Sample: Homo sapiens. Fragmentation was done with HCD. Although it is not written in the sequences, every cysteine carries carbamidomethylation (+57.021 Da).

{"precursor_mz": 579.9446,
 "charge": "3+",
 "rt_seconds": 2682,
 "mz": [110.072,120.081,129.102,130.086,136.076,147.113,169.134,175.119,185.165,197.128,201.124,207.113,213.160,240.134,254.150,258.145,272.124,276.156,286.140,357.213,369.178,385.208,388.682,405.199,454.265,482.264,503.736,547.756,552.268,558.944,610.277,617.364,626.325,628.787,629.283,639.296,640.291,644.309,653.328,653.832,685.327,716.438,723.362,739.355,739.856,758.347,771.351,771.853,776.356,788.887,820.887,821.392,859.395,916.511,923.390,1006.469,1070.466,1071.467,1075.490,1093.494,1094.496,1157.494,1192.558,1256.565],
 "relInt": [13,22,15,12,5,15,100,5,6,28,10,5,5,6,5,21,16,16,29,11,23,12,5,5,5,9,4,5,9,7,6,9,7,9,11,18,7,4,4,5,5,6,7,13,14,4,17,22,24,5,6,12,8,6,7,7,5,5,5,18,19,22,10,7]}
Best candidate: PVGDIVSFM[+15.9949]HSFEEK
Confidence in the match: 99%
PTMs: oxidation on M9
Chemical formula: C78H116N18O25S
Calculated monoisotopic mass: 1736.8080 Da
Precursor mass error: +2.3 ppm
Backbone bonds with an ion: 14 of 14
Protein match: FAS-associated factor 2 (FAF2, Q96CS3)
Location: 132-146
Protein's organism: Homo sapiens
Order taken from the database: none
Assigned peaks: {"110.072": "immonium H", "120.081": "immonium F", "129.102": "y_1-18", "130.086": "y_1-17", "147.113": "y_1", "169.134": "a_2", "185.165": "internal IV-28", "197.128": "b_2", "213.160": "internal IV", "254.150": "b_3", "258.145": "y_2-18", "272.124": "internal VGD", "276.156": "y_2", "286.140": "internal GDI", "369.178": "b_4", "385.208": "internal VGDI", "388.682": "y_6^2", "405.199": "y_3", "454.265": "a_5", "482.264": "b_5", "552.268": "y_4", "628.787": "y_10^2", "639.296": "y_5", "653.328": "y_11-64^2", "653.832": "y_11-64^2+i", "685.327": "y_11^2", "739.355": "y_13-64^2", "739.856": "y_13-64^2+i", "758.347": "y_6-18", "771.351": "y_13^2", "771.853": "y_13^2+i", "776.356": "y_6", "788.887": "y_14-64^2", "820.887": "y_14^2", "821.392": "y_14^2+i", "859.395": "y_7-64", "923.390": "y_7", "1006.469": "y_8-64", "1070.466": "y_8", "1071.467": "y_8+i", "1093.494": "y_9-64", "1094.496": "y_9-64+i", "1157.494": "y_9", "1192.558": "y_10-64", "1256.565": "y_10"}